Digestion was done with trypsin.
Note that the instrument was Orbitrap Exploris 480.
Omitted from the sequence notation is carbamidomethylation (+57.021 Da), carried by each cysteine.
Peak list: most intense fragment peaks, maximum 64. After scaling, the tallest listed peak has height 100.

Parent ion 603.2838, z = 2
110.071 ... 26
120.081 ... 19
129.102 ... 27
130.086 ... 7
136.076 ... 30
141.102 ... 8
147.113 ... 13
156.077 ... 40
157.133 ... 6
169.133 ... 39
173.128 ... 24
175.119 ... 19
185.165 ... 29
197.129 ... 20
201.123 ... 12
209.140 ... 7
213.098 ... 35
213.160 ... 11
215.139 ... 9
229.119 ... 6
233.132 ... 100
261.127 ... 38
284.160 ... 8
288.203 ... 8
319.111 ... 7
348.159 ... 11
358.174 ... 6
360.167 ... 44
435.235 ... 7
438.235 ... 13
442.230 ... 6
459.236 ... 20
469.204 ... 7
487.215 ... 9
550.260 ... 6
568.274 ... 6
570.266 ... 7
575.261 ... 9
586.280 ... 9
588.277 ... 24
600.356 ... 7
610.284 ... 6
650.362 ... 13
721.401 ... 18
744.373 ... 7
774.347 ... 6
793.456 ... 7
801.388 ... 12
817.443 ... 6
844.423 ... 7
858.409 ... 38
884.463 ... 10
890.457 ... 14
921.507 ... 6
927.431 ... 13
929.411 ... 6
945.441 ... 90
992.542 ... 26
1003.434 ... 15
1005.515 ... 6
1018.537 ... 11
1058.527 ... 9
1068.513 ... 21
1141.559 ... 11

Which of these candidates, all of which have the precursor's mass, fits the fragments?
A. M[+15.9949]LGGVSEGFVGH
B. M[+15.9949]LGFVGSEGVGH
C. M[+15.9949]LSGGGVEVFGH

Select C (M[+15.9949]LSGGGVEVFGH).

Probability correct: 0.99
Ion assignments:
233.132 → a2
945.441 → y10
360.167 → y3
156.077 → y1
261.127 → b2
858.409 → y9
213.098 → y2
110.071 → immonium H
173.128 → LS-CO internal
588.277 → y5
197.129 → b2-CH4SO
459.236 → y4
120.081 → immonium F
927.431 → y10-H2O
201.123 → LS internal
801.388 → y8
348.159 → b3
1058.527 → y11
284.160 → b3-CH4SO
744.373 → y7
570.266 → y5-H2O
229.119 → VE internal